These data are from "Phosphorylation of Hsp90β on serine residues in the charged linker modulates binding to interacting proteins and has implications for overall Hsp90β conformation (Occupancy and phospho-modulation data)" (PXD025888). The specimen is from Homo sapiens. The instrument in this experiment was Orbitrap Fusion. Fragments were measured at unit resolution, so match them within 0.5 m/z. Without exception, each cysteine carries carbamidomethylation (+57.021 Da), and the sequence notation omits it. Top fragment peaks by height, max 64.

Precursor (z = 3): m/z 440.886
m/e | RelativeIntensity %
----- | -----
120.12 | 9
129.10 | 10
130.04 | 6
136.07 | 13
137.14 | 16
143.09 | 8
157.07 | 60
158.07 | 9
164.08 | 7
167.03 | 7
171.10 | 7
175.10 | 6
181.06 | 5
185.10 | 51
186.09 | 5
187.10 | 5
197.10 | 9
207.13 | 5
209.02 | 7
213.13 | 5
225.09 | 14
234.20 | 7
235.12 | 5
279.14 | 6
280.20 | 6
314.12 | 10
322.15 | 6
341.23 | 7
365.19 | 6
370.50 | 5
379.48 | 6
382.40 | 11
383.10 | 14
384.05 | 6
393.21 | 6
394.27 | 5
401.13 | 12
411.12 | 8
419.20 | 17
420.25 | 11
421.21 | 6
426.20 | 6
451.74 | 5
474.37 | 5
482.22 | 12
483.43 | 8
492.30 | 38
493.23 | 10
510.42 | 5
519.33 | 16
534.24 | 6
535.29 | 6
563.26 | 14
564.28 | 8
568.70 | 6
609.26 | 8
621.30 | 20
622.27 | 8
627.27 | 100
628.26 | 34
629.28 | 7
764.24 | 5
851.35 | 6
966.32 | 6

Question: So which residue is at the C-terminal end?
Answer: Arginine [R].

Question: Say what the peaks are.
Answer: 314.12 = y2 +ER[Label:13C(6)15N(4)]; 401.13 = y3 +S; 627.27 = y5 +PE; 764.24 = y6 +H; 851.35 = y7 +S; 426.20 = y7++; 966.32 = y8 +D; 519.33 = y9++ +A; 609.26 = y5-H2O; 157.07 = a2; 185.10 = y1 or b2; 383.10 = y6++ or y3-H2O; 628.26 = y5 isotope

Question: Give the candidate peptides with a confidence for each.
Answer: ALVADSHPESER[Label:13C(6)15N(4)]
Chance of being right: 0.99

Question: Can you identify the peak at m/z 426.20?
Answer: m/z 426.20 is labelled y7++, which refers to the last 7 residues (SHPESER), charge 2+.

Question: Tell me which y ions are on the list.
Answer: y2, y3, y5, y6, y7, y8 and y9.